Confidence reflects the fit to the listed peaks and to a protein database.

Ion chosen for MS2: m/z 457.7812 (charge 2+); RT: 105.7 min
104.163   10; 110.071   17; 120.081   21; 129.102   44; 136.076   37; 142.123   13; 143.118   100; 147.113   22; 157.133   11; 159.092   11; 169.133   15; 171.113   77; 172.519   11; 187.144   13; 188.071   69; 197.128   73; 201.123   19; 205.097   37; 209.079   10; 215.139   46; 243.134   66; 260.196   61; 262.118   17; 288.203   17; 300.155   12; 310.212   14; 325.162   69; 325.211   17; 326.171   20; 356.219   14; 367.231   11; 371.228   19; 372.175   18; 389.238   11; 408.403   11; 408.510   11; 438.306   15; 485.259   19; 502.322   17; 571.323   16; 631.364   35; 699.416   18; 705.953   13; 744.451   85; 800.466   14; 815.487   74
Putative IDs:
#1 VAIELELK, 0.99
Mods: none; Calculated monoisotopic mass: 913.5484 Da; Precursor mass error: -0.6 ppm; Bond coverage: 7 of 7; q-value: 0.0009; From protein: Chaperone ClpB (NAMH_0653, B9L8V7); Observed mass: 913.548 Da
Peak identities:
129.102: y1-H2O
143.118: a2
147.113: y1
171.113: b2
260.196: y2
356.219: int IEL
371.228: y3-H2O
372.175: int ELE
389.238: y3
485.259: int IELE
502.322: y4
631.364: y5
744.451: y6
815.487: y7

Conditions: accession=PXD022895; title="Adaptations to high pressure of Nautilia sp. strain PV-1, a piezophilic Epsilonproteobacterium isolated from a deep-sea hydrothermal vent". The specimen is from Nautilia sp. PV-1. Recorded for this sample: strain: PV-1; material: cells; genome: NZ_CP026530. Enzyme: trypsin. The peptides were measured on Q Exactive HF.